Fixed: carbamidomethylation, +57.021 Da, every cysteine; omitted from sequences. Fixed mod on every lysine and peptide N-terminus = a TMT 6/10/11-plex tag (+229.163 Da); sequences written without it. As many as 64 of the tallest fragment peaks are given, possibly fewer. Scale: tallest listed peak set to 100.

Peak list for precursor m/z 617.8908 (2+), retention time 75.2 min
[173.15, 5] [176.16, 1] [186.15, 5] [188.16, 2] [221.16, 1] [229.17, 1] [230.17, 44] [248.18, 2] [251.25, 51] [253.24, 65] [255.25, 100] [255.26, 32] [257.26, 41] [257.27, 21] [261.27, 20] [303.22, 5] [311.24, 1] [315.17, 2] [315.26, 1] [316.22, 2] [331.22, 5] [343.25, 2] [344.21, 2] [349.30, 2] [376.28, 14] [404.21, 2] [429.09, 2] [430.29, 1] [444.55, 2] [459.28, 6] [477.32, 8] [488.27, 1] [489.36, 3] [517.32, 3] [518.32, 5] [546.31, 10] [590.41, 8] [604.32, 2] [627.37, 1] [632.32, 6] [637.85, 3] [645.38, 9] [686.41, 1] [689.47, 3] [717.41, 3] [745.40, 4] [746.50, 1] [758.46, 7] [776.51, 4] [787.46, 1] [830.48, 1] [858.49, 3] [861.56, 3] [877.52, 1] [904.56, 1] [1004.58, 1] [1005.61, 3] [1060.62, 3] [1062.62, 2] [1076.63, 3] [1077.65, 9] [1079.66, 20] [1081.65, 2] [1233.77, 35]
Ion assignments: 230.17: whole tag, 303.22: a1, 331.22: b1, 376.28: y1, 459.28: b2, 477.32: y2, 518.32: a3, 546.31: b3, 590.41: y3, 627.37: b4-H2O, 645.38: b4, 689.47: y4, 758.46: b5, 776.51: y5, 904.56: y6
Call: TQSVLTK, probability 90%
Modified residues: only the fixed ones
Theoretical neutral mass: 1233.7698 Da
Intensity explained: 21%
Backbone bonds with an ion: 6 of 6
Observed mass: 1233.767 Da
Stretches of unproven order: none

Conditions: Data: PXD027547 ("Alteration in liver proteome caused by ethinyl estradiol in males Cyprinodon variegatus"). Sampled organism(s): Cyprinodon variegatus. The sample: run type: fraction series; material: liver; sex: male; TMT mix: 5 ethinyl estradiol 100 ng/L pools and 5 solvent control (DMSO) pools; time: 7 days exposure. The digest was prepared with trypsin. The instrument in this experiment was LTQ Orbitrap Elite.